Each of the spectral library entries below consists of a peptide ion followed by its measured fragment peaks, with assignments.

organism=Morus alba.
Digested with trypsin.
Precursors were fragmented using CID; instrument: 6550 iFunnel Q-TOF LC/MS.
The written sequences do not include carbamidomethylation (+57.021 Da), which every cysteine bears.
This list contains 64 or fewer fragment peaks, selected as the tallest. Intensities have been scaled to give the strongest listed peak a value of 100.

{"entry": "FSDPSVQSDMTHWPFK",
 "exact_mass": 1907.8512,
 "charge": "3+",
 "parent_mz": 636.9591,
 "ms2": [[72.08,37.0,"Imm-V"],[101.07,9.1,"Imm-Q"],[102.05,12.1],[120.08,100.0,"Imm-F"],[129.10,6.1],[134.09,8.2],[147.11,14.7,"y(1)"],[177.09,6.0],[183.11,5.5],[185.09,7.0],[185.16,5.5],[202.08,5.9],[207.11,23.6,"a(2)"],[213.12,7.7],[213.15,7.6],[217.10,9.1,"b(2)-H2O"],[235.11,29.2,"b(2)"],[242.15,21.4],[244.16,16.4],[245.17,6.9],[255.11,8.3],[255.14,5.7],[278.14,6.6],[294.17,6.0],[332.12,14.0,"b(3)-H2O"],[350.13,7.1,"b(3)"],[353.19,5.7],[357.18,7.2],[369.18,10.8],[373.69,5.9],[389.25,8.4],[391.23,14.7,"y(3)"],[412.21,6.0],[443.76,7.1],[456.85,10.3],[467.16,6.0],[496.24,8.6],[512.36,8.7],[520.92,9.4],[521.25,7.0],[532.17,5.9],[543.72,7.3],[582.96,7.1],[688.33,11.9,"y(11)++"],[731.85,8.0,"y(12)++"],[732.32,10.5],[733.37,9.9],[760.32,5.8],[780.37,52.1,"y(13)++"],[781.36,6.3],[812.37,9.3],[828.87,8.5,"y(14)-H2O++"],[837.89,15.9,"y(14)++"],[838.88,8.6],[842.32,6.0],[854.41,5.6],[855.44,5.8],[881.40,15.3,"y(15)++"],[881.90,30.1,"b(15)++"],[886.88,7.8],[890.86,8.2],[919.46,16.2],[946.44,6.7,"y(7)"],[1042.63,5.4]]}
Estimated confidence: 0.99

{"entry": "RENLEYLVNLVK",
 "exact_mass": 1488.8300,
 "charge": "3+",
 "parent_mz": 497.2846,
 "ms2": [[68.02,9.1],[72.04,10.8],[72.08,27.2,"Imm-V"],[84.04,7.9],[84.08,7.1],[86.10,100.0,"Imm-L/I"],[102.05,34.3,"Imm-E"],[119.05,8.5],[136.07,56.9,"Imm-Y"],[138.07,5.6],[147.11,5.4,"y(1)"],[173.13,7.2],[185.16,7.1],[189.08,5.8],[201.13,5.2],[215.12,9.0],[216.15,7.6],[220.14,4.7],[228.13,7.8],[233.16,5.0],[241.13,8.6],[243.14,16.4],[249.16,22.8],[261.12,5.0],[277.11,6.5],[281.22,4.9],[288.20,10.4],[312.15,4.7],[321.66,4.9,"b(5)++"],[359.26,12.1,"y(3)"],[369.21,11.2],[391.24,4.9],[400.19,12.3,"b(3)"],[400.70,6.7],[401.19,13.4],[428.23,7.0],[437.78,6.4],[440.28,5.4],[456.29,5.4],[460.29,5.2],[460.80,4.7],[465.30,11.1],[467.69,6.0],[469.24,10.9],[474.32,11.7],[485.28,9.3,"a(4)"],[488.74,14.6],[490.26,4.8],[492.20,4.9],[513.28,25.6,"b(4)"],[568.27,7.5],[572.38,43.6,"y(5)"],[573.37,12.5],[591.17,14.7],[605.34,5.7],[630.81,6.1],[642.31,26.0,"b(5)"],[685.46,8.0,"y(6)"],[755.40,6.5],[768.41,7.4],[805.38,5.5,"b(6)"],[809.42,8.7],[848.53,23.6,"y(7)"],[918.45,6.5,"b(7)"]]}
Estimated confidence: 0.99

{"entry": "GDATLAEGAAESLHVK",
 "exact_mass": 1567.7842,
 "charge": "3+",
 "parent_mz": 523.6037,
 "ms2": [[72.08,30.5,"Imm-V"],[74.06,13.7],[84.04,22.3,"Imm-E-H2O"],[84.08,19.9,"Imm-K-NH3"],[86.10,37.1,"Imm-L/I"],[127.05,63.0],[145.06,57.3,"a(2)"],[147.11,24.0],[159.08,15.4],[171.11,10.5],[173.05,56.7,"b(2)"],[173.09,14.5,"AT internal"],[185.13,15.4,"LA internal"],[187.15,29.8],[201.09,11.6,"AE internal"],[215.13,14.0],[216.10,12.5,"a(3)"],[244.09,24.0,"b(3)"],[246.18,11.2,"y(2)"],[258.11,18.5],[259.11,10.9],[268.16,14.9],[278.80,11.9],[279.17,12.9],[286.17,12.0,"ATL internal"],[299.13,34.6],[327.13,24.6,"b(4)-H2O"],[345.13,19.9,"b(4)"],[383.24,20.8,"y(3)"],[395.19,12.5],[403.26,13.5],[408.89,52.1],[413.20,10.5],[435.73,19.2],[442.20,16.2],[456.25,19.2,"y(9)++"],[458.22,17.5,"b(5)"],[460.24,12.6],[496.31,13.5],[504.58,15.1],[511.60,17.2],[511.76,30.6,"y(10)-H2O++"],[511.92,13.3],[512.27,14.9],[517.60,28.1,"parent-H2O+++"],[517.93,37.0,"parent-NH3+++"],[520.77,45.2,"y(10)++"],[521.28,14.7],[521.77,15.2],[553.28,15.7],[556.29,49.1,"y(11)++"],[603.83,13.6,"y(12)-H2O++"],[612.83,100.0,"y(12)++"],[663.35,58.8,"y(13)++"],[694.39,13.7,"y(6)-H2O"],[697.31,14.2,"b(8)-H2O"],[698.87,72.2,"y(14)++"],[699.39,37.0],[712.40,22.5,"y(6)"],[768.35,13.5,"b(9)-H2O"],[783.43,26.8,"y(7)"],[911.49,26.1,"y(9)"],[1040.53,17.5,"y(10)"],[1111.57,13.4,"y(11)"]]}
Estimated confidence: 0.99